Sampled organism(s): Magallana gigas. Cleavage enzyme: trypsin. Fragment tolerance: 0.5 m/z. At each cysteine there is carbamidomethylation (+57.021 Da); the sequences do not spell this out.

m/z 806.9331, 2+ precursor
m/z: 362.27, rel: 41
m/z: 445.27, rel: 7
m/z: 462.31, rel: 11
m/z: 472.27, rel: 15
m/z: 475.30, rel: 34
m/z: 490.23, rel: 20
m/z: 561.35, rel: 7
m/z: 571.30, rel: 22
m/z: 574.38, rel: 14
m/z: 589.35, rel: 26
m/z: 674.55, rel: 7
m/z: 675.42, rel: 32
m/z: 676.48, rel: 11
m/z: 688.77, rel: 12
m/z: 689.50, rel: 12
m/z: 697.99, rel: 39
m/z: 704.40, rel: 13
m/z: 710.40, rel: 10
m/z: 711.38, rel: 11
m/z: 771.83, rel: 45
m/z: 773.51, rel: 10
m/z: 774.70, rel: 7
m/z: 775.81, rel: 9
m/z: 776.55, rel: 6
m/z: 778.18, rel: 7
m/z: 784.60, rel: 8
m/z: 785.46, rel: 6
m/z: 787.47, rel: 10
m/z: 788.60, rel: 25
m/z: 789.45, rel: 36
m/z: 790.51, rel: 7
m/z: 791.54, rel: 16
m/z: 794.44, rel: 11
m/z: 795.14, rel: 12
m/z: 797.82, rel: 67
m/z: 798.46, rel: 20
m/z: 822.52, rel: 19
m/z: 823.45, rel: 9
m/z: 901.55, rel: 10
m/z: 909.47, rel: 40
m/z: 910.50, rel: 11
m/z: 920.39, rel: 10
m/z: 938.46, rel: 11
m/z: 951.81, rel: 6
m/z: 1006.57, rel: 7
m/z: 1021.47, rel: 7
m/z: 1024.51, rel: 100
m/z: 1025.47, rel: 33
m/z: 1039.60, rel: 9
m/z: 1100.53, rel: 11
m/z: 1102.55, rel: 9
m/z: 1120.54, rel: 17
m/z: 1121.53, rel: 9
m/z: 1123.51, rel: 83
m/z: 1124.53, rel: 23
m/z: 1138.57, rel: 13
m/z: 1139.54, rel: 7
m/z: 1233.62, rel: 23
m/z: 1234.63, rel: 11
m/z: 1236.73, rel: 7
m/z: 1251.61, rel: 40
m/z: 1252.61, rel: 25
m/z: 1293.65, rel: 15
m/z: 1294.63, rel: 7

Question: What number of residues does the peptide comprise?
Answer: Residues: 15.

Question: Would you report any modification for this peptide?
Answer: No reportable modification.

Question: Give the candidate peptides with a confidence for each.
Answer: AFTGLVDSFTVLSQK [very high]

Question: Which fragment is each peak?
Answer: y3 = 362.27, a5 = 462.31, b5-H2O = 472.27, y4 = 475.30, b5 = 490.23, a6 = 561.35, b6-H2O = 571.30, y5 = 574.38, b6 = 589.35, y6 = 675.42, y6 M+1 = 676.48, y13++ = 697.99, b7 = 704.40, y14++ = 771.83, precursor-H2O++ = 797.82, y7 = 822.52, y7 M+1 = 823.45, y8 = 909.47, y8 M+1 = 910.50, b9-H2O = 920.39, b9 = 938.46, y9-H2O = 1006.57, b10-H2O = 1021.47, y9 = 1024.51, y9 M+1 = 1025.47, b10 = 1039.60, b11-H2O = 1120.54, b11-H2O M+1 = 1121.53, y10 = 1123.51, y10 M+1 = 1124.53, b11 = 1138.57, b11 M+1 = 1139.54, b12-H2O = 1233.62, b12-H2O M+1 = 1234.63, y11 = 1236.73, b12 = 1251.61, b12 M+1 = 1252.61, y12 = 1293.65, y12 M+1 = 1294.63

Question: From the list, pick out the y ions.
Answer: y3, y4, y5, y6, y7, y8, y9, y10, y11, y12, y13 and y14.

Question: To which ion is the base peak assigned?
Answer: Ion: y9. m/z: 1024.51. Corresponds to the last 9 residues (DSFTVLSQK), charge 1+.

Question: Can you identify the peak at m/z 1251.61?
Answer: At m/z 1251.61: b12, corresponding to the first 12 residues (AFTGLVDSFTVL), charge 1+.